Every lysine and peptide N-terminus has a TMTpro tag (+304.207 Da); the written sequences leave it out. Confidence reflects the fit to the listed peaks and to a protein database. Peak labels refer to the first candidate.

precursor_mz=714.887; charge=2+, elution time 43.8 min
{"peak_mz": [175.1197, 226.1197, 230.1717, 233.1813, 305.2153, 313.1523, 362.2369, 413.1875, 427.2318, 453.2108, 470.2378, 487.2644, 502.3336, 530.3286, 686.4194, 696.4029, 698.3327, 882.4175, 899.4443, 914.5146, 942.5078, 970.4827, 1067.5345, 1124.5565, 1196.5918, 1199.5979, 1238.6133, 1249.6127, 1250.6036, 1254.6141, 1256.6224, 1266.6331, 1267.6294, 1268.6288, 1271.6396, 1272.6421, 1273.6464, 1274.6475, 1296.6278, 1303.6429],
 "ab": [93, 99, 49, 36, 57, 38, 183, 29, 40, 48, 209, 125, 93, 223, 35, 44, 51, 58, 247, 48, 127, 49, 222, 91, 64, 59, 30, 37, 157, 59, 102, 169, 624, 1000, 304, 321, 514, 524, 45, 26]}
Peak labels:
175.1197: y1
487.2644: y4
899.4443: y8
970.4827: y9
1067.5345: y10
362.2369: b1
530.3286: b3
942.5078: b7
470.2378: y4-NH3
698.3327: y6-NH3
882.4175: y8-NH3
696.4029: b5-H2O
502.3336: a3
914.5146: a7
313.1523: PQS internal
413.1875: PSPM internal
305.2153: tag ion
Candidate: GPAPSPMPQSR
Estimated probability: 0.99
Modified residues: only the fixed ones
Explained intensity: 30%
Organism: Mus musculus
Neutral mass: 1427.759 Da

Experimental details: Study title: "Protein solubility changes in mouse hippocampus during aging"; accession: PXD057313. organism=Mus musculus. Recorded for this sample: run type: fraction series; material: hippocampus; fraction: 34. The proteins had been digested by trypsin. The measurements used Orbitrap Exploris 480 as the mass spectrometer and HCD for fragmentation.